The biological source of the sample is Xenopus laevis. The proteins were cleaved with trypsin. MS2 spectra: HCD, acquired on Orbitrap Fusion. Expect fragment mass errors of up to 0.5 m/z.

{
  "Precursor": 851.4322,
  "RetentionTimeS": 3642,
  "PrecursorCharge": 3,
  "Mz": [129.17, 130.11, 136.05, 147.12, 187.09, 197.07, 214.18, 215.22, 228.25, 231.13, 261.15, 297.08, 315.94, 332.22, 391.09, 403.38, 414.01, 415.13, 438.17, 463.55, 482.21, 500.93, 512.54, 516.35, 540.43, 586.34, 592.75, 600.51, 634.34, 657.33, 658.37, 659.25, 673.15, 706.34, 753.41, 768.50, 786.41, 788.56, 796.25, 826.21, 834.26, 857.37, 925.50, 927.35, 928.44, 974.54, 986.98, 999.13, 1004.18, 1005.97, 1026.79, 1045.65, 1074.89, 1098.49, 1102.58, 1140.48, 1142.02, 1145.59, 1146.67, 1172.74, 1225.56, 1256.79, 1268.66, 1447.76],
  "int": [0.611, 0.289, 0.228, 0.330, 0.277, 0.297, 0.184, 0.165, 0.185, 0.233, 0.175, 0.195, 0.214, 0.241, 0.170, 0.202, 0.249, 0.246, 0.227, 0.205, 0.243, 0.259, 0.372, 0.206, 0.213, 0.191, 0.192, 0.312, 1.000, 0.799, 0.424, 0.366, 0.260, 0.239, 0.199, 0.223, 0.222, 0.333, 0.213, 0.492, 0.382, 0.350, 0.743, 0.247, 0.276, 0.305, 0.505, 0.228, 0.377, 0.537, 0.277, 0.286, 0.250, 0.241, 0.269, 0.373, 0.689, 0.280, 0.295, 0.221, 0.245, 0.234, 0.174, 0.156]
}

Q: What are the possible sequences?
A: RTVATEPAVVDELNEAAEPDLAGGK
Chance of being right: 99%

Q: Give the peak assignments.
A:
| m/z | ion |
|---|---|
| 129.17 | a1 or y1-18 |
| 147.12 | y1 |
| 187.09 | y2-17 |
| 261.15 | y3 |
| 332.22 | y4 |
| 414.01 | b8^2+ |
| 463.55 | b9^2+ |
| 586.34 | y12^2+ |
| 657.33 | y7 |
| 786.41 | y8 |
| 857.37 | y9 |
| 925.50 | b9 |
| 928.44 | y10 |
| 1045.65 | b20-18^2+ |
| 1098.49 | y22^2+ |
| 1146.67 | b22^2+ |
| 1268.66 | b12 |

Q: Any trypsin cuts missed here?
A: n = 1; after R1.

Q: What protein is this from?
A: MGC115052 protein (sf3b2.L, Q52KT1), residues 215 to 239; number of other genes with the same peptide: 1.

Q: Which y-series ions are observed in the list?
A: y1, y3, y4, y7, y8, y9, y10, y12 and y22.